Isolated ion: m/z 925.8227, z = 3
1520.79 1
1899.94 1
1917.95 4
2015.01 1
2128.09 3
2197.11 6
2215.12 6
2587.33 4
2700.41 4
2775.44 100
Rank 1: FQQFRKSKENNIFYSPISITSALG, probability 90%
Chemical formula: C127H195N33O37
Monoisotopic mass: 2774.4392 Da
Explained intensity: 100%
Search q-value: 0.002
Measured neutral mass: 2774.446 Da
Residues whose order the peaks leave open: F1-I12, F13-S15, I19-A22
Fragment matches: b12 1520.79 | b15-H2O 1899.94 | b15 1917.95 | b16 2015.01 | b17 2128.09 | b18-H2O 2197.11 | b18 2215.12 | b22 2587.33 | b23 2700.41 | p 2775.44

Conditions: Sample organism: Homo sapiens. Sample details: run type: fraction series; strain: SK-N-MC expressing HLA-A*02:01; material: cells; health: Ewing sarcoma; treatment: untreated; extract: HLA class I peptides (bb7.2 immunoprecipitation); fraction: 9. Prep note: protease digestion skipped. The spectra were recorded on Orbitrap Fusion.